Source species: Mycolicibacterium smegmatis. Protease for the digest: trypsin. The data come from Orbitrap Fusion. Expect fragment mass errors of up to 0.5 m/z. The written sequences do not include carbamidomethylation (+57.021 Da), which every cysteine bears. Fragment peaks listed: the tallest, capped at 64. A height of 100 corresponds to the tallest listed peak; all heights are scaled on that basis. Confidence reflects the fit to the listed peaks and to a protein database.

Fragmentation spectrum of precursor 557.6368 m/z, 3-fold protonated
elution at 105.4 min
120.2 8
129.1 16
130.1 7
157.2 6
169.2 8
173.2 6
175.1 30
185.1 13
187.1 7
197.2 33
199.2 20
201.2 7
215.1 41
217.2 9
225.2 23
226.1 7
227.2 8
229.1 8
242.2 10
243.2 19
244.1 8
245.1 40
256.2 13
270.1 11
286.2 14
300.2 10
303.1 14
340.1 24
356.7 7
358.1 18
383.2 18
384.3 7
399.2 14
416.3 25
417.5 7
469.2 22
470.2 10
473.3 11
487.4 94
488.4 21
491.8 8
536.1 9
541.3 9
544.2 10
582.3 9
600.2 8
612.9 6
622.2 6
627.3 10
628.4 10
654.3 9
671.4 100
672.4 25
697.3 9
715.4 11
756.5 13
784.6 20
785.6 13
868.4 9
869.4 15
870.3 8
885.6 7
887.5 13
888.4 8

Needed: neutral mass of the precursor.
With 1.00728 as the proton mass, (m/z − 1.00728) × 3 = 1669.889 Da.

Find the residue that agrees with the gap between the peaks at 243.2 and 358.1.
With a residue mass of 115.0, aspartate (D) matches the gap of 114.9.

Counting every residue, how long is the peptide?
Residue count: 15.

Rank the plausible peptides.
EIDELDATIIAAIQR (confident)

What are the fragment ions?
157.2 = y1-18, 175.1 = y1, 215.1 = a2, 225.2 = b2-18, 243.2 = b2, 286.2 = y2-17, 303.1 = y2, 358.1 = b3, 416.3 = y3, 417.5 = y3 M+1, 469.2 = b4-18, 487.4 = y4, 488.4 = y4 M+1, 491.8 = b9-18^2, 541.3 = y5-17, 582.3 = b5-18, 671.4 = y6, 672.4 = y6 M+1, 715.4 = b6, 784.6 = y7, 869.4 = b8-18, 870.3 = b8-18 M+1, 885.6 = y8, 887.5 = b8, 888.4 = b8 M+1